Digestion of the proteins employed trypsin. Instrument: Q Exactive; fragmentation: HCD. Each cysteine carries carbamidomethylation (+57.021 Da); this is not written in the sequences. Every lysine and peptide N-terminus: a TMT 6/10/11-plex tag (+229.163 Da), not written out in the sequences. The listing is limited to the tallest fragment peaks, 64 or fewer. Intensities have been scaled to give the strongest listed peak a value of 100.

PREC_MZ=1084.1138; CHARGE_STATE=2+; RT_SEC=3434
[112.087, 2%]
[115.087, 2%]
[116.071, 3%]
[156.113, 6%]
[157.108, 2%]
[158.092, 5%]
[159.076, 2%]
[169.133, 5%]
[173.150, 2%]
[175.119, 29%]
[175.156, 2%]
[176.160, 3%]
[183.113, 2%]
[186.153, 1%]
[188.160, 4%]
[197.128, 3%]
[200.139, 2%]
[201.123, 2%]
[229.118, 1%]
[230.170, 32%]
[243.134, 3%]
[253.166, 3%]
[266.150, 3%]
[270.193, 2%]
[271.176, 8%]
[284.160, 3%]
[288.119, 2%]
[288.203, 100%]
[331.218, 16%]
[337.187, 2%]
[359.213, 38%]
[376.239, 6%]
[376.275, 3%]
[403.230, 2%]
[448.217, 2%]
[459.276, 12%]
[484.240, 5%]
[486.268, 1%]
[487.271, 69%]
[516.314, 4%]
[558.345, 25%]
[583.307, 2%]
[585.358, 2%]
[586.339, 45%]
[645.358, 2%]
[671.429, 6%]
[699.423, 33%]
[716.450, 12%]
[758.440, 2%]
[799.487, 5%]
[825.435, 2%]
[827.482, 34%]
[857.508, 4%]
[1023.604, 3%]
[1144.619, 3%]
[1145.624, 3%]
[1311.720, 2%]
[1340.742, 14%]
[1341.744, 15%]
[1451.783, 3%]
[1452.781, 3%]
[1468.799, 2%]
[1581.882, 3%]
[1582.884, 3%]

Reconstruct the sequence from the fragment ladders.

The precursor appears at m/z 1084.1138 with charge 2+; its neutral mass is 2166.213 Da.

y series, reading in from the C-terminus, initial value water plus a proton (19.018):
y1 175.119: +156.101 = R
y2 288.203: +113.084 = L/I
y3 403.230: +115.027 = D
y4 516.314: +113.084 = L/I
y5 645.358: +129.044 = E
y6 758.440: +113.082 = L/I
y7 857.508: +99.068 = V
y ion 1144.619: +287.111 = a gap (could be T + W, in either order)
y ion 1340.742: +196.123 = a gap (could be P + V, in either order)
y ion 1468.799: +128.057 = Q
y ion 1581.882: +113.083 = L/I
The last y ion falls 585.34 short of MH+, which corresponds to a gap (residues unknown)

The b ions, taken from the N-terminus, build up from a proton (1.007):
b1 359.213: +358.206 = E with the terminal +229.16
b2 487.271: +128.058 = Q
b3 586.339: +99.068 = V
b4 699.423: +113.084 = L/I
b5 827.482: +128.059 = Q
b7 1023.604: +196.122 = a gap (could be P + V, in either order)

Together the steps give EQVLQ[196.122][287.111]VLELDLR, with each open stretch written as its mass. L is written for L/I.

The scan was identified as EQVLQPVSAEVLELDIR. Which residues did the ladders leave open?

196.122 Da is PV, whose residues add up to 196.121.
287.111 Da is SAE, whose residues add up to 287.112.
Peptide mass: 2166.210 Da (calculated).

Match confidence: 0.99
Labelled peaks: 112.087 -> imm R-NH3; 157.108 -> y1-H2O; 158.092 -> y1-NH3; 159.076 -> int(SA); 169.133 -> int(PV-CO); 175.119 -> y1; 197.128 -> int(PV); 201.123 -> int(EV-CO); 229.118 -> int(EV); 230.170 -> cleaved tag; 243.134 -> int(LE); 266.150 -> int(PVS-H2O); 270.193 -> y2-H2O; 271.176 -> y2-NH3; 284.160 -> int(PVS); 288.119 -> int(SAE); 288.203 -> y2; 331.218 -> a1; 359.213 -> b1; 403.230 -> y3; 459.276 -> a2; 484.240 -> int(PVSAE); 487.271 -> b2; 516.314 -> y4; 558.345 -> a3; 583.307 -> int(PVSAEV); 586.339 -> b3; 645.358 -> y5; 671.429 -> a4; 699.423 -> b4; 758.440 -> y6; 799.487 -> a5; 827.482 -> b5; 857.508 -> y7; 1023.604 -> b7; 1144.619 -> y10; 1145.624 -> y10 isotope; 1340.742 -> y12; 1341.744 -> y12 isotope; 1451.783 -> y13-NH3; 1452.781 -> y13-NH3 isotope; 1468.799 -> y13; 1581.882 -> y14; 1582.884 -> y14 isotope